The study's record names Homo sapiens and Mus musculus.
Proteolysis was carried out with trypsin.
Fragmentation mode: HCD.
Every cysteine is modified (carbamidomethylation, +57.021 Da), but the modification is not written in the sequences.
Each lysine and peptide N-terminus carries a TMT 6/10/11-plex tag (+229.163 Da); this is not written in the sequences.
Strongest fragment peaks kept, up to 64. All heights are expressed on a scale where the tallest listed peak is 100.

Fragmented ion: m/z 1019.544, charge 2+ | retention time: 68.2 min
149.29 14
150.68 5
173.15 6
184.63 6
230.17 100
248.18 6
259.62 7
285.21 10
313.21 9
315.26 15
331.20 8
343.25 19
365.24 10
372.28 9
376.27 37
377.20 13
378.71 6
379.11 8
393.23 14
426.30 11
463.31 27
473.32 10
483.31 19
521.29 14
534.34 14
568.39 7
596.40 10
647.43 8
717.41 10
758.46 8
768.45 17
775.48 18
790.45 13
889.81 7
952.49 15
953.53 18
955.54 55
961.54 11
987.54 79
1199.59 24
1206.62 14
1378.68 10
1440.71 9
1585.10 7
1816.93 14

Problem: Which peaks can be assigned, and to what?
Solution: 376.27 = y_1, 463.31 = y_2, 534.34 = y_3, 647.43 = y_4, 775.48 = y_5, 961.54 = y_7, 1206.62 = y_9, 1378.68 = y_11, 377.20 = b_1, 717.41 = b_5, 758.46 = y_5-NH3, 483.31 = b_3-CH4SO, 768.45 = b_6-CH4SO, 1199.59 = b_10-CH4SO, 987.54 = precursor-CH4SO^2, 230.17 = cleaved tag

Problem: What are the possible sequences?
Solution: M[+15.9949]LGLGDMNADQLASK (firm, 99%)

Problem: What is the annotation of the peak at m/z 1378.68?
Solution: m/z 1378.68 is identified as y_11, representing the last 11 residues (GDMNADQLASK), charge 1+.

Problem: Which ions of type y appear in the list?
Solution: y1, y2, y3, y4, y5, y7, y9 and y11.

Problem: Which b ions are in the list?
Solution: b1 and b5.